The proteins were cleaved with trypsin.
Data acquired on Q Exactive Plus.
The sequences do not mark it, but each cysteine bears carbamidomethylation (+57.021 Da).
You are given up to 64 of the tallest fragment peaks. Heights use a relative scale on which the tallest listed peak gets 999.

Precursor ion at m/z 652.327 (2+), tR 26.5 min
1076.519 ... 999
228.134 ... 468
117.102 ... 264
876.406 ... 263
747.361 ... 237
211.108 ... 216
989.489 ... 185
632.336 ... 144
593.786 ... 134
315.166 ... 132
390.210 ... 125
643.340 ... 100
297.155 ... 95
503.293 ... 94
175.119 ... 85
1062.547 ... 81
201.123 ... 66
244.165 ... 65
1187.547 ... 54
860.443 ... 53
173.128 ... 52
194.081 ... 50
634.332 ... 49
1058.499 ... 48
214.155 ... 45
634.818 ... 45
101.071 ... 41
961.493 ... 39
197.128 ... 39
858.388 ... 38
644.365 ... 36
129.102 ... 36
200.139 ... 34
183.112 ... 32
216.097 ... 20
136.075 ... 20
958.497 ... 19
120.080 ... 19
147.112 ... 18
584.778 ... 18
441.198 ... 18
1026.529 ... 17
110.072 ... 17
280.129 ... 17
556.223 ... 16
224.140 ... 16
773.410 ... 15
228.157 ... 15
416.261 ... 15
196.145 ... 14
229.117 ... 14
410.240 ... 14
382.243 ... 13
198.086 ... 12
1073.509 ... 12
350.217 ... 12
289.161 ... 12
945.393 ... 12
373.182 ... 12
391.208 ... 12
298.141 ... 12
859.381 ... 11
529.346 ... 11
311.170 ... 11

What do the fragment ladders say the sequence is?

Since the precursor at m/z 652.327 has charge 2+, its neutral mass is 1302.639 Da.

y series | from C-terminus | start H2O + H+ (19.018):
y1 175.119: +156.101 = R
y2 289.161: +114.042 = N
y3 390.210: +101.049 = T
y4 503.293: +113.083 = L/I
y5 632.336: +129.043 = E
y6 747.361: +115.025 = D
y7 876.406: +129.045 = E
y8 989.489: +113.083 = L/I
y9 1076.519: +87.030 = S
The whole peptide (MH+) lies 227.13 above the last y ion, matching a gap that fits A + R, or L/I + N, or Q + V (order open)

The b ions, taken from the N-terminus, build up from a proton (1.007):
b2 228.134: +227.127 = a gap that fits A + R, or L/I + N, or Q + V (order open)
b3 315.166: +87.032 = S

Sequence with mass gaps: [gap 227.127]SLEDELTNR. L stands for leucine or isoleucine, which have the same mass.

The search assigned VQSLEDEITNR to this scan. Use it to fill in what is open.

Gap 227.127 -> VQ (227.127)
Its calculated mass is 1302.642 Da, and the precursor gives 1302.639.

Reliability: confident, 99%
Interpreted peaks: y1 at 175.119, y2 at 289.161, y3 at 390.210, y4 at 503.293, y5 at 632.336, y6 at 747.361, y7 at 876.406, y8 at 989.489, y9 at 1076.519, b2 at 228.134, b3 at 315.166, y3-NH3 at 373.182, y7-H2O at 858.388, y7-NH3 at 859.381, y10-NH3 at 1187.547, y10-H2O++ at 593.786, b2-NH3 at 211.108, b3-H2O at 297.155, b3-NH3 at 298.141, b4-H2O at 410.240, a2 at 200.139, SL-CO internal at 173.128, SL-H2O internal at 183.112, QS-H2O internal at 198.086, SL internal at 201.123, QS internal at 216.097, imm(Q) at 101.071